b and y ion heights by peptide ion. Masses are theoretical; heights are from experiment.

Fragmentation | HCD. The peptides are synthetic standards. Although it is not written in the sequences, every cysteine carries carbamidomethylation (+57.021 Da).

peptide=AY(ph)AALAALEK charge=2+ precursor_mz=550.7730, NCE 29
```
> {786.472, 100} (y8)
> {315.074, 79} (b2)
> {386.111, 52} (b3)
> {531.314, 50} (y5)
> {715.435, 48} (y7)
> {644.398, 42} (y6)
> {457.148, 34} (b4)
> {1029.502, 23} (y9)
> {460.277, 20} (y4)
> {147.113, 19} (y1)
> {276.155, 15} (y2)
> {389.239, 15} (y3)
> {570.232, 13} (b5)
> {641.269, 12} (b6)
> {712.307, 11} (b7)
> {825.391, 2} (b8)
```

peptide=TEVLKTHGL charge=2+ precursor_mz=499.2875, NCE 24
```
> {231.098, 100} (b2)
> {767.477, 80} (y7)
> {668.409, 60} (y6)
> {384.242, 55} (y7++)
> {330.166, 36} (b3)
> {555.325, 33} (y5)
> {443.250, 17} (b4)
> {433.740, 16} (b8++)
> {405.229, 15} (b7++)
> {448.764, 15} (y8++)
> {427.230, 13} (y4)
> {189.123, 11} (y2)
> {809.452, 9} (b7)
> {326.182, 7} (y3)
> {672.393, 3} (b6)
> {896.520, 3} (y8)
> {132.102, 2} (y1)
> {334.708, 2} (y6++)
```

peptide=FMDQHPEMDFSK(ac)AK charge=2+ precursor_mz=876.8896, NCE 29
```
> {1094.519, 100} (y9)
> {659.261, 39} (b5)
> {622.356, 15} (y5)
> {616.292, 14} (y10++)
> {218.150, 13} (y2)
> {1231.578, 13} (y10)
> {737.835, 12} (y12++)
> {147.113, 10} (y1)
> {803.355, 8} (y13++)
> {522.202, 5} (b4)
> {680.322, 5} (y11++)
> {1131.423, 5} (b9)
> {279.116, 4} (b2)
> {475.287, 4} (y4)
> {388.255, 3} (y3)
> {547.763, 3} (y9++)
> {737.383, 3} (y6)
> {1535.629, 3} (b12)
```